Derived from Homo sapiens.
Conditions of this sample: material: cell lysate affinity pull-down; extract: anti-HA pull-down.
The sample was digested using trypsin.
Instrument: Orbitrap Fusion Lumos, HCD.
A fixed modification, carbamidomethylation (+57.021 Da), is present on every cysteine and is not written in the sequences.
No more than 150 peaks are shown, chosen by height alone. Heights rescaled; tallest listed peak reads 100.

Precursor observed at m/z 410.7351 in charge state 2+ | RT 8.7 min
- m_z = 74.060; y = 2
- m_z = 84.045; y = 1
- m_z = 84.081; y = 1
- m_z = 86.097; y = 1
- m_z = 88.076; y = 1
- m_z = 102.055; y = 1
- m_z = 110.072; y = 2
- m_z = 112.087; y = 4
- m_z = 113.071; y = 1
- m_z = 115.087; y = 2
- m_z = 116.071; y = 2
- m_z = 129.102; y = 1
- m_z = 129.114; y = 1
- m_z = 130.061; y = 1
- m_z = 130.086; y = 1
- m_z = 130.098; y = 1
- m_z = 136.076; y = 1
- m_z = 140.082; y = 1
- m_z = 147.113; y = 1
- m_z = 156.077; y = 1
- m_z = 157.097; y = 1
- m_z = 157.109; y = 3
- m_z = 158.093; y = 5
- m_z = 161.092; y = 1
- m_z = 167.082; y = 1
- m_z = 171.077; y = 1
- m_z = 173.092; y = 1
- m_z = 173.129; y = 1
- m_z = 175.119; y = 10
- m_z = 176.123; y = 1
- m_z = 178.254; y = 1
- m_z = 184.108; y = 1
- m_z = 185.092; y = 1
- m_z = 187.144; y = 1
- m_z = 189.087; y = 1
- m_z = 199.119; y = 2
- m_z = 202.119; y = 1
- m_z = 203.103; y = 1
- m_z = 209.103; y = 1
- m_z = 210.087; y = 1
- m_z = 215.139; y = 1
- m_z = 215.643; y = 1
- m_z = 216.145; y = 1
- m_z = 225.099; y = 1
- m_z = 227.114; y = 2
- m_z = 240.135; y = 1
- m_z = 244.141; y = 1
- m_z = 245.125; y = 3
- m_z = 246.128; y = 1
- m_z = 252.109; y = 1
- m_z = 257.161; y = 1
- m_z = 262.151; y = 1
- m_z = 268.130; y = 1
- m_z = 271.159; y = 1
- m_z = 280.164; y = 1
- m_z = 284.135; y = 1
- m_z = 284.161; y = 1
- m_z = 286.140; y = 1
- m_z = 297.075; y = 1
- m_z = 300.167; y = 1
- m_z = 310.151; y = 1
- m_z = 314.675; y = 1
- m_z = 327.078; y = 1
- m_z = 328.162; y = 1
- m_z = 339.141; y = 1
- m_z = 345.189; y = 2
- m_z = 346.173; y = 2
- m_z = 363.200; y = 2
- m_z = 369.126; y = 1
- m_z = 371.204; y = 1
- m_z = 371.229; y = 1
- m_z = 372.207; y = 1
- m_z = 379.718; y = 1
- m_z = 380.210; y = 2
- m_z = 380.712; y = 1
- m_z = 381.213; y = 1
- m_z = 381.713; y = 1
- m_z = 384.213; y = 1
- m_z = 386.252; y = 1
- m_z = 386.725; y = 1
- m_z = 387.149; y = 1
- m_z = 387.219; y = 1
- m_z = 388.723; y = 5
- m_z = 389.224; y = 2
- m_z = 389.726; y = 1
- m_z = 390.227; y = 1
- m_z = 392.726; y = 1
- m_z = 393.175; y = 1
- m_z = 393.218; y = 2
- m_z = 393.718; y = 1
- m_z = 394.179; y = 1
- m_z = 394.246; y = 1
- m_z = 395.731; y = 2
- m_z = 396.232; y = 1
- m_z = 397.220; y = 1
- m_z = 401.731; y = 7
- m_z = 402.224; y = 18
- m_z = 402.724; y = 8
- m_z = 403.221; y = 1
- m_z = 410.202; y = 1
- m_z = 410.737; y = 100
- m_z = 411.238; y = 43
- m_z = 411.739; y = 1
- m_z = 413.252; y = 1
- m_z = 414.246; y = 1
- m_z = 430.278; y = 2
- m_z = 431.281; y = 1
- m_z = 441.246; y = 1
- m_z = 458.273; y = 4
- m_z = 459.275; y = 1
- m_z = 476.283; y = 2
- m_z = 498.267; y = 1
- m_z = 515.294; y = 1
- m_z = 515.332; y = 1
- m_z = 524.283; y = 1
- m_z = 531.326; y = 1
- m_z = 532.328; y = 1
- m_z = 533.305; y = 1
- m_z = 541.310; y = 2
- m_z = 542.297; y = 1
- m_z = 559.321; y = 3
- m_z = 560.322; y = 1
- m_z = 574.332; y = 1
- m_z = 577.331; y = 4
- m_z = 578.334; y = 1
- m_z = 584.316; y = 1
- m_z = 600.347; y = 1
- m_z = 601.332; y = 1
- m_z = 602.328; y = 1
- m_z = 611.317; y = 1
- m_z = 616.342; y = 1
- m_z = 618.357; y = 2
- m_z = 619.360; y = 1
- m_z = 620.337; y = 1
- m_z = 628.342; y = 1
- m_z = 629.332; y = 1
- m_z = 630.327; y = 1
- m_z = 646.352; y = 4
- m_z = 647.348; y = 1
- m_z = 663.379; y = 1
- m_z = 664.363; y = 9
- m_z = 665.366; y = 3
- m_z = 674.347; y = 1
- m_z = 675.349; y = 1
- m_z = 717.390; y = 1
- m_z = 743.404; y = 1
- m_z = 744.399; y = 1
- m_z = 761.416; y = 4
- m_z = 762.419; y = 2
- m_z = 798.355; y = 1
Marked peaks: 175.12 y1+; 262.15 y2+; 363.20 y3+; 476.28 y4+; 577.33 y5+; 664.36 y6+; 244.14 b2+; 345.19 b3+; 458.27 b4+; 559.32 b5+; 280.16 b5++; 646.35 b6+; 157.11 y1-H2O+; 158.09 y1-NH3+; 245.13 y2-NH3+; 346.17 y3-NH3+; 227.11 b2-NH3+; 328.16 b3-NH3+; 441.25 b4-NH3+; 541.31 b5-H2O+; 542.30 b5-NH3+; 271.16 b5-H2O++; 628.34 b6-H2O+; 629.33 b6-NH3+; 314.68 b6-H2O++; 129.11 a1+; 430.28 a4+; 531.33 a5+; 618.36 a6+; 401.73 p-H2O++; 402.22 p-NH3++; 410.74 p++; 161.09 int ST-CO; 171.08 int ST-H2O; 187.14 int TI-CO; 189.09 int ST; 215.14 int TI; 403.22 int STIT; 74.06 imm(T); 86.10 imm(L/I); 112.09 imm(R-NH3); 176.12 y1+ M+1; 246.13 y2-NH3+ M+1; 402.72 p-NH3++ M+1; 411.24 p++ M+1; 411.74 p++ M+2; 431.28 a4+ M+1; 459.28 b4+ M+1; 532.33 a5+ M+1; 560.32 b5+ M+1; 578.33 y5+ M+1; 619.36 a6+ M+1; 665.37 y6+ M+1
Sequence: RSTITSR (confidence 90%)
PTMs: none
Theoretical neutral mass: 819.4563 Da
Bond coverage: 6 of 6
Stretches of unproven order: none